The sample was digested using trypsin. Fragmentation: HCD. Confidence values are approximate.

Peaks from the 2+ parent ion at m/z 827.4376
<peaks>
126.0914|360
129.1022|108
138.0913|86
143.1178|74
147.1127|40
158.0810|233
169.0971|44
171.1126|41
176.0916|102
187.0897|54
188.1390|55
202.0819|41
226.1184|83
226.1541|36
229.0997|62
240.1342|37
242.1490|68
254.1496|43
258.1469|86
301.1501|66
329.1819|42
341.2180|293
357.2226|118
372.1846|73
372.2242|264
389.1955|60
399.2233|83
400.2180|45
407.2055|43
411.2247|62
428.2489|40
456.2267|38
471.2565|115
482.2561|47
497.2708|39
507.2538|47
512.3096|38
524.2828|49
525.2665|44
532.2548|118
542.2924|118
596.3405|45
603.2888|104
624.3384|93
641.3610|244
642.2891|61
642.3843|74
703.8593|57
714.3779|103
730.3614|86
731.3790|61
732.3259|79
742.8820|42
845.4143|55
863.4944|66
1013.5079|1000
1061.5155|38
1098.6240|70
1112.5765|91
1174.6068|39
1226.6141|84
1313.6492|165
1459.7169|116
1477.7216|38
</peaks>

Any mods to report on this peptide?
Yes, it carries acetylation on K3 and carbamidomethylation on C12.

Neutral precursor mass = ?
A neutral mass of 1652.861 Da follows from (m/z − 1.00728) × 2.

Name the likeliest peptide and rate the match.
VAK[+42.0106]SNVPALEAC[+57.0215]PQK
ID confidence: fairly high

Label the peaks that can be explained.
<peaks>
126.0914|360 immonium K(ac)-17
129.1022|108 y1-18
138.0913|86 ?
143.1178|74 a2
147.1127|40 y1
158.0810|233 ?
169.0971|44 int PA
171.1126|41 b2
176.0916|102 ?
187.0897|54 ?
188.1390|55 ?
202.0819|41 int SN
226.1184|83 int PQ
226.1541|36 ?
229.0997|62 ?
240.1342|37 ?
242.1490|68 int AK[+42.0106]
254.1496|43 ?
258.1469|86 y2-17
301.1501|66 int SNV
329.1819|42 int AK[+42.0106]S
341.2180|293 b3
357.2226|118 ?
372.1846|73 int K[+42.0106]SN
372.2242|264 y3
389.1955|60 ?
399.2233|83 ?
400.2180|45 ?
407.2055|43 ?
411.2247|62 b4-17
428.2489|40 b4
456.2267|38 ?
471.2565|115 int K[+42.0106]SNV
482.2561|47 ?
497.2708|39 ?
507.2538|47 y9^2
512.3096|38 ?
524.2828|49 b5-18
525.2665|44 b5-17
532.2548|118 y4
542.2924|118 b5
596.3405|45 ?
603.2888|104 y5
624.3384|93 b6-17
641.3610|244 b6
642.2891|61 int PALEAC[+57.0215]
642.3843|74 ?
703.8593|57 ?
714.3779|103 ?
730.3614|86 ?
731.3790|61 ?
732.3259|79 ?
742.8820|42 ?
845.4143|55 y7
863.4944|66 ?
1013.5079|1000 y9
1061.5155|38 ?
1098.6240|70 ?
1112.5765|91 y10
1174.6068|39 ?
1226.6141|84 y11
1313.6492|165 y12
1459.7169|116 ?
1477.7216|38 ?
</peaks>

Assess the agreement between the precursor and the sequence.
The theoretical m/z is 827.4351, which gives an error of +3.1 ppm.